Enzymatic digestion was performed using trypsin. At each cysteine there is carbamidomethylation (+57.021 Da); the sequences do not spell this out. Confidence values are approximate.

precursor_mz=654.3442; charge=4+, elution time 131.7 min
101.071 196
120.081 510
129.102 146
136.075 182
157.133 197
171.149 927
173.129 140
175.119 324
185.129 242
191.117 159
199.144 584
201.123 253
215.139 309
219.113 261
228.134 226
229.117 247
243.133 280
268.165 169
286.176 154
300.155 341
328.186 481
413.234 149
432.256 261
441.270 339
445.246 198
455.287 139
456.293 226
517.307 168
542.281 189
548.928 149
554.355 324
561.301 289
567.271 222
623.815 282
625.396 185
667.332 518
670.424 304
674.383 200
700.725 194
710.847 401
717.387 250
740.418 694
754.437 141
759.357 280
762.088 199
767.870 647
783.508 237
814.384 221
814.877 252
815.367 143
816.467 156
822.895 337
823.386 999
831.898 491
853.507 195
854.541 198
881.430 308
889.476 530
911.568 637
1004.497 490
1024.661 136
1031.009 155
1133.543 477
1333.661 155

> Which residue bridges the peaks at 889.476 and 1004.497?
Observed difference: 115.021. Matching residue: aspartate (D). Residue mass: 115.027.

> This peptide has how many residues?
23 residues in total.

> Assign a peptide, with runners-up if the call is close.
VVELLADIVQNSSLEDSQIEKER, very strong

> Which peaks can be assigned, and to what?
101.071 is immonium Q, 157.133 is int LA-CO, 171.149 is a2, 173.129 is int SL-CO, 175.119 is y1, 185.129 is int LA, 199.144 is b2, 201.123 is int SL, 215.139 is int EL-CO, 228.134 is int VQ, 229.117 is int VE, 243.133 is int EL, 300.155 is int LAD, 328.186 is b3, 432.256 is y3, 441.270 is b4, 455.287 is int VELL, 554.355 is b5, 561.301 is y4, 567.271 is y9 2+, 623.815 is y10 2+, 625.396 is b6, 667.332 is y11 2+, 674.383 is y5, 710.847 is y12 2+, 740.418 is b7, 759.357 is y13-NH3 2+, 767.870 is y13 2+, 822.895 is y14-H2O 2+, 823.386 is y14-NH3 2+, 831.898 is y14 2+, 853.507 is b8, 881.430 is y15 2+, 889.476 is y7, 1004.497 is y8, 1031.009 is y18 2+, 1133.543 is y9, 1333.661 is y11